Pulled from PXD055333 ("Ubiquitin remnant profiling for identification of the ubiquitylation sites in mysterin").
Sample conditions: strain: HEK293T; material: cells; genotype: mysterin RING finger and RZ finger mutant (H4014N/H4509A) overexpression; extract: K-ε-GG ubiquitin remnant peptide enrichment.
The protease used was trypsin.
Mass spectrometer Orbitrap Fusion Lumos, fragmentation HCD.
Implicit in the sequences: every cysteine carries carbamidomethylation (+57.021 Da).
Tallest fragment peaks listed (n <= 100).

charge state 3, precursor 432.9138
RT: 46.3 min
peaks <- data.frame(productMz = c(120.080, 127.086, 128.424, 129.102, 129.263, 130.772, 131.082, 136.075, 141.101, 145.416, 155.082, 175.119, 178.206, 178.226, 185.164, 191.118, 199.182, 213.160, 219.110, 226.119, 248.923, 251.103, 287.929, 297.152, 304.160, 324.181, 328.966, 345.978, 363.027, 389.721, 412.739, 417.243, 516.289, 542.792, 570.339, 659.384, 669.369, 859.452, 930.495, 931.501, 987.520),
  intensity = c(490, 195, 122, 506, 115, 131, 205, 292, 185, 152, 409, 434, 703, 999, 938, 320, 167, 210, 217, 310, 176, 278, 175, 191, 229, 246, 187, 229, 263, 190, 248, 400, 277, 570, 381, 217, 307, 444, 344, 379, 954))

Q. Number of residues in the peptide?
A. Residue count: 11.

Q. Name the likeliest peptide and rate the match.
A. VIPGAAEK(gg)IER
Estimated probability: 99%
Competing matches: nothing close

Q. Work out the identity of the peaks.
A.
y1: 175.119
y2: 304.160
y3: 417.243
y4: 659.384
y6: 859.452
y7: 930.495
y8: 987.520
y9²⁺: 542.792
b2: 213.160
a2: 185.164
int PGA: 226.119
int PGAA: 297.152
y7 M+1: 931.501

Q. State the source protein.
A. Septin-2 (SEPTIN2, Q15019), residues 67 to 77.

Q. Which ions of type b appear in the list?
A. b2.

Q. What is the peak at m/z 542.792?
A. The signal at m/z 542.792 is annotated y9²⁺: the last 9 residues (PGAAEKIER), charge 2+.

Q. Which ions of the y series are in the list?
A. y1, y2, y3, y4, y6, y7, y8 and y9.